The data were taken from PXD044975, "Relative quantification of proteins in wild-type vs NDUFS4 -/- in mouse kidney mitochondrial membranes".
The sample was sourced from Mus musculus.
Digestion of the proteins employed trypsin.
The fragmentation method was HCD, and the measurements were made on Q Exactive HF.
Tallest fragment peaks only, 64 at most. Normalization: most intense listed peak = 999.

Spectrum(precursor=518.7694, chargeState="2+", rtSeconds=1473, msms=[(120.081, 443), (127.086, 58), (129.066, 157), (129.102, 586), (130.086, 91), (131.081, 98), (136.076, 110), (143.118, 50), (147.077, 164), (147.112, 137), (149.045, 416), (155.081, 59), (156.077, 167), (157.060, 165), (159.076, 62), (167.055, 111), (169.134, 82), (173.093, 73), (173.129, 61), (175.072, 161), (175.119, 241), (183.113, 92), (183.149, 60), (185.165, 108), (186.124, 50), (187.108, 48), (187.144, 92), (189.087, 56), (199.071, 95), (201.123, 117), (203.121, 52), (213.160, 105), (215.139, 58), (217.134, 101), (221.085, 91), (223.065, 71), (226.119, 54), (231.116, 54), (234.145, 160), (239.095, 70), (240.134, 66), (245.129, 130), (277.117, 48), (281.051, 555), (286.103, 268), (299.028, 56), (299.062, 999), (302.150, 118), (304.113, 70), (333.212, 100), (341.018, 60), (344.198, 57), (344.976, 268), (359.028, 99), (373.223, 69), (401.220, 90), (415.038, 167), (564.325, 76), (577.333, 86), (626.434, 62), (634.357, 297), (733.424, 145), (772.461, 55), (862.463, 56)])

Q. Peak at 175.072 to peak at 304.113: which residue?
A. A residue mass of 129.043, that of glutamate (E), matches the observed gap of 129.041.

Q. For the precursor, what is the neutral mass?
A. 1035.524 Da, calculated as (m/z − 1.00728) × 2.

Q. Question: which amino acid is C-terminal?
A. K (lysine).

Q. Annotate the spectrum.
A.
  147.112 y1
  234.145 y2
  333.212 y3
  577.333 y5
  634.357 y6
  733.424 y7
  862.463 y8
  175.072 b2
  304.113 b3
  129.102 y1-H2O
  130.086 y1-NH3
  157.060 b2-H2O
  286.103 b3-H2O
  147.077 a2
  302.150 internal GPF
  344.198 internal PFV
  401.220 internal VGPF
  120.081 immonium F

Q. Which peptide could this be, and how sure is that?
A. SSEVGPFVSK
How sure: 99%
Could also be: nothing close

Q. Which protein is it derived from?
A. Methylglutaconyl-CoA hydratase, mitochondrial (Auh, Q9JLZ3), residues 126 to 135.

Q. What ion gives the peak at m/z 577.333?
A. The peak at m/z 577.333 is the ion y5, which here means the last 5 residues (PFVSK), charge 1+.

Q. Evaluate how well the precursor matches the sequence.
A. theoretical_mz=518.7691; error=+0.6 ppm.

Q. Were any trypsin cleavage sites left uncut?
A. There are none.